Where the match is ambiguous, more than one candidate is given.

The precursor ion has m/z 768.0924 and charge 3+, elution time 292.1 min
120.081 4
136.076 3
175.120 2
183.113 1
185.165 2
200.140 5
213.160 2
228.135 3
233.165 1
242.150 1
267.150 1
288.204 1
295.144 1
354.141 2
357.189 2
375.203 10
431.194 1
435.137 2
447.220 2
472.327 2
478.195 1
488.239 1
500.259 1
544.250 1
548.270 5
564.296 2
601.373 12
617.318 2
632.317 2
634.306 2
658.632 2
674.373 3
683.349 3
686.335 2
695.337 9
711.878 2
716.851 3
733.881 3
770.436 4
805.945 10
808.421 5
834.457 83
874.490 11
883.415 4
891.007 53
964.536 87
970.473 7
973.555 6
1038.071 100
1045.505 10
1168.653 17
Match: NLFFIGATNRPELLDEALLR
Certainty: 99%
Modifications: none; Chemical formula: C105H168N28O30; Monoisotopic mass: 2301.2481 Da; Precursor mass error: +3.1 ppm; Intensity explained: 79%; Residues whose order the peaks leave open: N1-L2, T8-R10, P11-D15, A17-L18
Fragment matches:
mz,ion
120.081,Imm-F
175.120,y1
200.140,a2
228.135,b2
242.150,int. IGA
267.150,int. FF-CO
288.204,y2
295.144,int. FF
357.189,b3-H2O
375.203,b3
472.327,y4
601.373,y5
674.373,b6-H2O
770.436,y13^2
805.945,y14^2
834.457,y15^2
891.007,y16^2
964.536,y17^2
1038.071,y18^2
1168.653,y10

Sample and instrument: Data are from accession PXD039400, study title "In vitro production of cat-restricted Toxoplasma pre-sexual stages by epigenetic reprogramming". Species listed for the study: Homo sapiens and Toxoplasma gondii RH. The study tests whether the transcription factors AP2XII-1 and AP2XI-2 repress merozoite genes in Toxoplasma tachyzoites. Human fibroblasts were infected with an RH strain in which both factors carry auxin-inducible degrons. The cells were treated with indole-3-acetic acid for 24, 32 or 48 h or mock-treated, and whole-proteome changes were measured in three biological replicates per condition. Sample conditions: strain: RH AP2XII-1 mAID / AP2XI-2 mAID; material: infected human foreskin fibroblast cells; genotype: AP2XII-1 and AP2XI-2 conditional double knockdown (auxin-inducible degron); treatment: indole-3-acetic acid (AP2 depletion); time: 48 h; medium: DMEM with 10% fetal bovine serum. Protease: trypsin. Mass spectrometer used: Q Exactive HF.